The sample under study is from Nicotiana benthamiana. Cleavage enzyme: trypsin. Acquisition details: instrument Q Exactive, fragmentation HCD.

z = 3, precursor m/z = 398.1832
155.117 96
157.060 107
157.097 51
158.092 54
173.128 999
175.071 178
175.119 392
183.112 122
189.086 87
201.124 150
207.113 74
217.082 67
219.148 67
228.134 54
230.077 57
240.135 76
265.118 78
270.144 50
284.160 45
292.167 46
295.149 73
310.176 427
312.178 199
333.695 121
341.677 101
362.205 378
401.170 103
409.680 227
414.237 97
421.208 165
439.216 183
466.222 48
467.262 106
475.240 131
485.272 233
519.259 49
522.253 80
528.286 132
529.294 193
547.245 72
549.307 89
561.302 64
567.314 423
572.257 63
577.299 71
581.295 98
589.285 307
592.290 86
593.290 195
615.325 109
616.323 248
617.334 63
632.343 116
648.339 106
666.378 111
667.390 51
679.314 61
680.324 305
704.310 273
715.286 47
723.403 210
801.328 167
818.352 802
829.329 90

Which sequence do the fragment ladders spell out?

With m/z 398.1832 and charge 3+, the precursor has a neutral mass of 1191.528 Da.

y series (read from the C-terminus; start 19.018, water plus a proton):
y1 175.119: +156.101 = R
y2 312.178: +137.059 = H
y3 475.240: +163.062 = Y
y4 589.285: +114.045 = N
y5 704.310: +115.025 = D
y6 818.352: +114.042 = N
Between the last y ion and the whole peptide (MH+): 374.18 = a gap (residues unknown)

Partial sequence: <gap 374.18>NDNYHR.

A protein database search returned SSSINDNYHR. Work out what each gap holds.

- SSSI: calculated 374.180, observed 374.18
The whole peptide comes to 1191.527 Da, against 1191.528 measured.

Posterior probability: 0.99
Fragment assignments: 818.352: y6 | 175.119: y1 | 589.285: y4 | 704.310: y5 | 409.680: y6^2 | 312.178: y2 | 175.071: b2 | 801.328: y6-NH3 | 475.240: y3 | 157.060: b2-H2O | 401.170: y6-NH3^2 | 295.149: y4^2 | 572.257: y4-NH3 | 158.092: y1-NH3 | 466.222: y7^2